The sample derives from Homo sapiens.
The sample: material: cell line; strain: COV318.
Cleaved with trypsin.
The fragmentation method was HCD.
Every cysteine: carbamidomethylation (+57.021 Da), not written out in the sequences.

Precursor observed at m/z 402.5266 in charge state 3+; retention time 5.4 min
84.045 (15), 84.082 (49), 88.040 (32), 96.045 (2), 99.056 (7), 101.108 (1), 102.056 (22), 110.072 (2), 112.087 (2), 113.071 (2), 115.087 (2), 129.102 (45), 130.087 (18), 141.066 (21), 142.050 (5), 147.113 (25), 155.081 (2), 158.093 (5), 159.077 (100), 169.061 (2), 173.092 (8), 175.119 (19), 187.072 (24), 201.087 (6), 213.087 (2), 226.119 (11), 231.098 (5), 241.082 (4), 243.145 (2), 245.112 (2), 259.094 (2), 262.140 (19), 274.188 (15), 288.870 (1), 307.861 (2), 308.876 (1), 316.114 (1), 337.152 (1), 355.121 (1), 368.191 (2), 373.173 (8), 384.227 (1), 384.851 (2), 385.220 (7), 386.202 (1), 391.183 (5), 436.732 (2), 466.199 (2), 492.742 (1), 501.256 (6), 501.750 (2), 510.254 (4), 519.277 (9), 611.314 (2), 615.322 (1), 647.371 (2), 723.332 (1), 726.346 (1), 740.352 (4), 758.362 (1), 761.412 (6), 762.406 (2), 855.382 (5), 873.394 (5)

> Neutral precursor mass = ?
(m/z − 1.00728) × 3 = 1204.558 Da.

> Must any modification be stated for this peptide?
No, none to report.

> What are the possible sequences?
DAEENKKEDK (confidence 99%)

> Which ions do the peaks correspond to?
84.045 = E-18 immonium, 84.082 = K-17 immonium, 88.040 = a1, 101.108 = K immonium, 102.056 = E immonium, 129.102 = y1-18, 130.087 = y1-17, 147.113 = y1, 159.077 = a2, 169.061 = b2-18, 173.092 = int. AE-28, 187.072 = b2, 201.087 = int. AE, 231.098 = int. EE-28, 241.082 = int. EE-18, 243.145 = int. NK, 245.112 = y2-17, 259.094 = int. EE, 262.140 = y2, 316.114 = b3, 373.173 = y3-18, 391.183 = y3, 436.732 = y7-18(2+), 510.254 = y8(2+), 519.277 = y4, 647.371 = y5, 761.412 = y6

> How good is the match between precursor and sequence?
Using the theoretical m/z of 402.5263, one obtains an error of +0.7 ppm.

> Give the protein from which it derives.
Caldesmon (CALD1, Q05682), residues 179 to 188.

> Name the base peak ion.
The signal at m/z 159.077 corresponds to a2, namely the first 2 residues (DA), charge 1+, minus CO.

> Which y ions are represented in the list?
y1, y2, y3, y4, y5, y6 and y8.